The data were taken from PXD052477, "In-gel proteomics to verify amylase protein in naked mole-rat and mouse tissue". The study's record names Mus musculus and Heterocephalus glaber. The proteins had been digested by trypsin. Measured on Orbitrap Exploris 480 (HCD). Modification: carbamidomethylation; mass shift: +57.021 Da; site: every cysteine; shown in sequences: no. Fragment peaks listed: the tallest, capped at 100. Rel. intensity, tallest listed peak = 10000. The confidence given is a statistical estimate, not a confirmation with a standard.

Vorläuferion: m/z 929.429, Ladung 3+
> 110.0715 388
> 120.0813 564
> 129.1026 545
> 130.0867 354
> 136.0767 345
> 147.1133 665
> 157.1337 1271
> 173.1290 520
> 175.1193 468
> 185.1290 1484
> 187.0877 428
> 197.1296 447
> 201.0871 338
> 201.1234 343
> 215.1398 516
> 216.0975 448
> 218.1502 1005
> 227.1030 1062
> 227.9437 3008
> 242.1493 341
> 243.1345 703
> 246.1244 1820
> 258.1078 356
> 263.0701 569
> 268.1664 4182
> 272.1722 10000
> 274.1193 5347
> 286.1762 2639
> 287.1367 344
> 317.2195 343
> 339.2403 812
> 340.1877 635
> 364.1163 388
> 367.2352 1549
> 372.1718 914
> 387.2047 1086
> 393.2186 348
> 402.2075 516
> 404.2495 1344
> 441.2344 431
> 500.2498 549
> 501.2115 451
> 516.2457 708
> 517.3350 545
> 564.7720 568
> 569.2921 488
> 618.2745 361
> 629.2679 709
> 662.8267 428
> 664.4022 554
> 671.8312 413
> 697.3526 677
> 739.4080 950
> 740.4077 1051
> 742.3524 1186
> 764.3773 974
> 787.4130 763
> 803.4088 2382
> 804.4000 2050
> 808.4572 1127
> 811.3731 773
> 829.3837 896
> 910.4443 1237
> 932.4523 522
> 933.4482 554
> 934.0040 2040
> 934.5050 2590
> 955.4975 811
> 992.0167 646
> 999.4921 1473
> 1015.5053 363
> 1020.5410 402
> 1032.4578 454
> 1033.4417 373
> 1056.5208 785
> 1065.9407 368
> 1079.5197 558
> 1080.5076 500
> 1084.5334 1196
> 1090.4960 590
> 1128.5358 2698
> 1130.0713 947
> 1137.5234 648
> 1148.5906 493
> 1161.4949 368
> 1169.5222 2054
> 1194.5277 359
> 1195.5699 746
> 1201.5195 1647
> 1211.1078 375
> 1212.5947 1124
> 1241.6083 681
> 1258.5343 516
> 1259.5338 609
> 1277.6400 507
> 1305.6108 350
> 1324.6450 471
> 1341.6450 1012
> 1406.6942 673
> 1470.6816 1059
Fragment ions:
- 175.12: y1
- 272.17: y2
- 274.12: y4++
- 618.27: y5
- 1201.52: y20++
- 185.13: b2
- 286.18: b3
- 910.44: b16++
- 1169.52: y20-CH4SO++
- 268.17: b3-H2O
- 367.24: b4-H2O
- 157.13: a2
- 340.19: int PEL
- 441.23: int PELT
- 569.29: int PELTQ
- 697.35: int PELTQQ
- 120.08: imm F
Candidates, best first:
* ALTVPELTQQM(ox)FDSKNM(ox)MAACDPR [30%]
* ALTVPELTQQMFDSKNM(ox)M(ox)AACDPR [30%]
* ALTVPELTQQM(ox)FDSKNMM(ox)AACDPR [25%]
Observed mass: 2785.265 Da